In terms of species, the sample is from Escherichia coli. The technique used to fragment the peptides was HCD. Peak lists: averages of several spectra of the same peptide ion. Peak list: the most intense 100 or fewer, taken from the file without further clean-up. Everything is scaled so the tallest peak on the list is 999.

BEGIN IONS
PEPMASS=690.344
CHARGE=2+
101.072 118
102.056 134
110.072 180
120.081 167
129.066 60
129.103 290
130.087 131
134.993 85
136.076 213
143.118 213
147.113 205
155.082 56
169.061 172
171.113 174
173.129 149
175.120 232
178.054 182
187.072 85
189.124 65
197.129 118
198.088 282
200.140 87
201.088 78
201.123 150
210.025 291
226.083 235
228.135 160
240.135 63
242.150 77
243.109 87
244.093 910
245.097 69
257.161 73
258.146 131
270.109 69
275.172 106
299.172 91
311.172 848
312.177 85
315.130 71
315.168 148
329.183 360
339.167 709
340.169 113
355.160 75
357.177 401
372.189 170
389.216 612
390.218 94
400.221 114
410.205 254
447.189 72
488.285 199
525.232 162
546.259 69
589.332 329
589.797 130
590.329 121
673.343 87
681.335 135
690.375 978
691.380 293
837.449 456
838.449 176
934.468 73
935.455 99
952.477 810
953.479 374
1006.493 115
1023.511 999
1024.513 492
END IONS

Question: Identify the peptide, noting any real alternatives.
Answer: EGGLADFTTVNQK
Probability: 99%

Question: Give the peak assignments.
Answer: 101.072 (immonium Q), 102.056 (a1), 120.081 (immonium F), 129.103 (y1-H2O), 130.087 (y1-NH3), 143.118 (int GL-CO), 147.113 (y1), 169.061 (b2-H2O), 171.113 (int GL), 173.129 (int TV-CO), 187.072 (b2), 201.123 (int TV), 226.083 (b3-H2O), 228.135 (int GGL), 242.150 (int GLA), 243.109 (int NQ), 244.093 (b3), 245.097 (b3 iso1), 257.161 (y2-H2O), 258.146 (y2-NH3), 275.172 (y2), 299.172 (int GGLA), 315.168 (int TVN), 329.183 (a4), 339.167 (b4-H2O), 340.169 (b4-H2O iso1), 357.177 (b4), 372.189 (y3-NH3), 389.216 (y3), 390.218 (y3 iso1), 410.205 (b5-H2O), 488.285 (y4), 525.232 (b6-H2O), 589.332 (y5), 590.329 (y5 iso1), 681.335 (p-H2O^2+), 837.449 (y7), 838.449 (y7 iso1), 934.468 (y8-H2O), 935.455 (y8-NH3), 952.477 (y8), 953.479 (y8 iso1), 1006.493 (y9-NH3), 1023.511 (y9), 1024.513 (y9 iso1)